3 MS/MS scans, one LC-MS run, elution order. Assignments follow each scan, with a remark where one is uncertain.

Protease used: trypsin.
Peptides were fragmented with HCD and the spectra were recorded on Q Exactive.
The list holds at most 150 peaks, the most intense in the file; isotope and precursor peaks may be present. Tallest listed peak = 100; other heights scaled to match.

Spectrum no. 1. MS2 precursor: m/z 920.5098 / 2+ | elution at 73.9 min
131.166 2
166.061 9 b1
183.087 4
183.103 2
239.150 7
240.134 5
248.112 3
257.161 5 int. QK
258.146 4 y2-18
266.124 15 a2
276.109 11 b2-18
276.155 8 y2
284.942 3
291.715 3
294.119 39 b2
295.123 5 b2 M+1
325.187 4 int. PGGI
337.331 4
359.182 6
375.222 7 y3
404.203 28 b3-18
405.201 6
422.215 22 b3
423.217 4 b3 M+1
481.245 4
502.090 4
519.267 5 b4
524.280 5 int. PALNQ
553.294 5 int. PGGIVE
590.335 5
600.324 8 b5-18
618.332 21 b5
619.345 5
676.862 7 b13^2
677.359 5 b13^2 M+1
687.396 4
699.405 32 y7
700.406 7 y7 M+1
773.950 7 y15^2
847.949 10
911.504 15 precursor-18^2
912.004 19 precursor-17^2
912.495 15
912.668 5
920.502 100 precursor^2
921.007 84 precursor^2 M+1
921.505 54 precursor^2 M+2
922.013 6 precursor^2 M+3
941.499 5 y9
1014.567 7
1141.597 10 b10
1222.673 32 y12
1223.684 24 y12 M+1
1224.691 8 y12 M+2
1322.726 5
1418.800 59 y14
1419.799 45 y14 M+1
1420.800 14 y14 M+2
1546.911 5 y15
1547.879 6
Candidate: (fo)-HQKPVPALNQPGGIVEK (confidence 0.90)
Mods: formylation on the N-terminus
Precursor mass error: +2.6 ppm
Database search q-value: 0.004

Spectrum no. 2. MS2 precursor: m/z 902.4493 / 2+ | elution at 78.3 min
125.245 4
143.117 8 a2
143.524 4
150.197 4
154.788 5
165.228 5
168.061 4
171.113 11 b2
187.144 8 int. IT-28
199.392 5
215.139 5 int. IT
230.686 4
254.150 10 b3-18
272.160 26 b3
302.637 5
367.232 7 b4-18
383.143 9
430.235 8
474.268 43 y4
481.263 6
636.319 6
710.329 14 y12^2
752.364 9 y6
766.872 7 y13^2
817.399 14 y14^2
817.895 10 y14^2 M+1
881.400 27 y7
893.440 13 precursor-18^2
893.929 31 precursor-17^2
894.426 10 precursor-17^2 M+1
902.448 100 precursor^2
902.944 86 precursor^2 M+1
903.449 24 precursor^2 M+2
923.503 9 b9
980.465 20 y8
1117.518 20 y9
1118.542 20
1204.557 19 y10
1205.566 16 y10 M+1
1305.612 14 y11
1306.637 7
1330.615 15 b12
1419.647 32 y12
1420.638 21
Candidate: GITINTSHVEYDTPSR(me) (confidence 0.80) or anything else (confidence 0.20)

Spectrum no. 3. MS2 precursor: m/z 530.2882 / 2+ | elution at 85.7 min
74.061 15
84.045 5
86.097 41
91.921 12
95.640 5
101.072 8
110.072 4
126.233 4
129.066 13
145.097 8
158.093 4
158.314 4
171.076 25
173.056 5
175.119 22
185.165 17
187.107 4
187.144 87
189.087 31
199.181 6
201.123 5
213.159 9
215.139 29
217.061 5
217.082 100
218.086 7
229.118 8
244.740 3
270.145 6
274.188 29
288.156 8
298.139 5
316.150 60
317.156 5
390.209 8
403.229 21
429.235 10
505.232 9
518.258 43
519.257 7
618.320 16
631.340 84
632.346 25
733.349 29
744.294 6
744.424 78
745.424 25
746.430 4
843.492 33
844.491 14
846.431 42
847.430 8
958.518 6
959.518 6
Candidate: unassigned